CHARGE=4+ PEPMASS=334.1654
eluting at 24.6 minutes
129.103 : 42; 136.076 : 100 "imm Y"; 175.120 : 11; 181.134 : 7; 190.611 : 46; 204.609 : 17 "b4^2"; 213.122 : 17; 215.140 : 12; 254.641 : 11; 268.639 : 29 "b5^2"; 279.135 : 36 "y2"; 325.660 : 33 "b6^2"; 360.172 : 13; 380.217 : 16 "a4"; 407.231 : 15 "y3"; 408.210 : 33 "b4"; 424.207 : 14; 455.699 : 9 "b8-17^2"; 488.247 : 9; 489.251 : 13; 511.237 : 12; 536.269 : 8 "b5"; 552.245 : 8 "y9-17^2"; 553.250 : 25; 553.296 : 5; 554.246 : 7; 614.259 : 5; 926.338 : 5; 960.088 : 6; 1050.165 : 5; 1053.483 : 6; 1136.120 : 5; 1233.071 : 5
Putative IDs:
1. RGGHQNNYKPY, probability 99%
PTMs: none | Chemical formula: C58H84N20O17 | Theoretical neutral mass: 1332.6323 Da | Precursor mass error: +0.1 ppm | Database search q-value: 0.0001 | From protein: Heterogeneous nuclear ribonucleoprotein A/B (HNRNPAB, Q99729) | Protein's organism: Homo sapiens | Measured neutral mass: 1332.632 Da | Residues whose order the peaks leave open: R1-H4, N7-Y8, P10-Y11

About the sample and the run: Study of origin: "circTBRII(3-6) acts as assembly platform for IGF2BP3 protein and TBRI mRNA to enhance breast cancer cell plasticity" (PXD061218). Organism(s): Homo sapiens. The sample: strain: MDA-MB-231; material: cell lysate; extract: RNA pull-down with biotinylated antisense probe, on-bead tryptic digest. Digested with trypsin. Acquisition details: instrument Orbitrap Exploris 480, fragmentation HCD.